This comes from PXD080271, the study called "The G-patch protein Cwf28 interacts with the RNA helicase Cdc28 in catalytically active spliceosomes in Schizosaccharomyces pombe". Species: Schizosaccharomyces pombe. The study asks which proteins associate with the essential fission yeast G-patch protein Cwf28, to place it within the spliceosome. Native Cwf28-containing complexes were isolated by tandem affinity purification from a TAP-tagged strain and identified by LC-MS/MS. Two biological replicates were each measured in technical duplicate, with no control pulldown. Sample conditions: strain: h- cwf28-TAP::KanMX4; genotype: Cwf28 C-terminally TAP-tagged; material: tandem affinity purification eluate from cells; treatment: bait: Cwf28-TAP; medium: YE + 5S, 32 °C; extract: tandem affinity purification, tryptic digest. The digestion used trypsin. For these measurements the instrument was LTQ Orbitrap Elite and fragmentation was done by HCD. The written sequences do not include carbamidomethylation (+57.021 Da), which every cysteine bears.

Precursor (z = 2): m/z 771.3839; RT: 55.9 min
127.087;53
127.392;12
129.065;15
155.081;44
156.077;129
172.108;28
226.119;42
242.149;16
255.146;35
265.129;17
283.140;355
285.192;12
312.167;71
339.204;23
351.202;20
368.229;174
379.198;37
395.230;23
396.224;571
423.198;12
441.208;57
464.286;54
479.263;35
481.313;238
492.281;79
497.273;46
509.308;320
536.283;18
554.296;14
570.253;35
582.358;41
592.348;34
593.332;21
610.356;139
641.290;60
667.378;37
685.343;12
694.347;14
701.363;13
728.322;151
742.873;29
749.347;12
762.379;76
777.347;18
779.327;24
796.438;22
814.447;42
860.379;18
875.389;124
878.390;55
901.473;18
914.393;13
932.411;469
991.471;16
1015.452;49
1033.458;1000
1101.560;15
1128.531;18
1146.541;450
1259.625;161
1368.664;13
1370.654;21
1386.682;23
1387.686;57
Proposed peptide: GPQLITGFSAEEGVH
Certainty: firm, 99%
PTMs: none; Monoisotopic mass: 1540.7522 Da; Precursor mass error: +0.7 ppm; Intensity explained: 92%; Cleavages seen: 14 of 14; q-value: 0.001; Protein's organism: Schizosaccharomyces pombe; Precursor neutral mass: 1540.753 Da; Order not shown by the fragments: none
Ions assigned: a2 = 127.087; b2 = 155.081; y1 = 156.077; internal PQ = 226.119; internal QL = 242.149; y2 = 255.146; b3-H2O = 265.129; b3 = 283.140; y3 = 312.167; internal PQL = 339.204; a4 = 368.229; b4-NH3 = 379.198; b4 = 396.224; y4-H2O = 423.198; y4 = 441.208; a5 = 481.313; b5-NH3 = 492.281; b5 = 509.308; y5 = 570.253; a6 = 582.358; b6-H2O = 592.348; b6-NH3 = 593.332; b6 = 610.356; y6 = 641.290; b7 = 667.378; y13-H2O^2 = 685.343; y13^2 = 694.347; y7 = 728.322; y14^2 = 742.873; prec-H2O^2 = 762.379; b8-H2O = 796.438; b8 = 814.447; y8 = 875.389; b9 = 901.473; y9-H2O = 914.393; y9 = 932.411; y10-H2O = 1015.452; y10 = 1033.458; b11 = 1101.560; y11-H2O = 1128.531; y11 = 1146.541; y12 = 1259.625; y13-NH3 = 1370.654; b14 = 1386.682; y13 = 1387.686